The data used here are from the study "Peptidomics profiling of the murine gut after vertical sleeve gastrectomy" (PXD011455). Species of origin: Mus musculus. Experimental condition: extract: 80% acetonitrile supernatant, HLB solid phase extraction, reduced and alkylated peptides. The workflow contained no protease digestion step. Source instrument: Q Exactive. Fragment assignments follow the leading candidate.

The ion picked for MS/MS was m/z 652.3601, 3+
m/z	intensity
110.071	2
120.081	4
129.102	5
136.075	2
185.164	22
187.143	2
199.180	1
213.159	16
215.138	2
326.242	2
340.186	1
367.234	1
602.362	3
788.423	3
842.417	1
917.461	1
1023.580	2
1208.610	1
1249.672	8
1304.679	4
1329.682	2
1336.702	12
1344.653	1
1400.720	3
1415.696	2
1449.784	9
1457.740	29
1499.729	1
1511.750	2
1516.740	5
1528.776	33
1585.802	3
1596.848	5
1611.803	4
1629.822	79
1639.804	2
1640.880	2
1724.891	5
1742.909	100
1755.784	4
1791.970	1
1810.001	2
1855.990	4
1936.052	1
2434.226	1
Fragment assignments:
y5 602.362
y7 +GE 788.423
y8 +E 917.461
y11 +RQQ 1329.682
y12 +A 1400.720
y13 +G 1457.740
y14 +A 1528.776
y15 +T 1629.822
y16 +I 1742.909
y17 +I 1855.990
b2 +VI 213.159
b3 +I 326.242
b15 1596.848
y14-NH3 1511.750
y15-H2O 1611.803
y16-H2O 1724.891
a2 185.164
internal IT-CO 187.143
internal IT 215.138
Peptide candidates:
  VIITAGARQQEGESRLNL - 99%
Modified residues: none; Error: -0.6 ppm; Share of listed intensity explained: 80%; Taxon: Mus musculus; Neutral mass: 1954.058 Da; Order not fixed by the main ion series: R8-Q10, G12-E13, S14-R15, L16-L18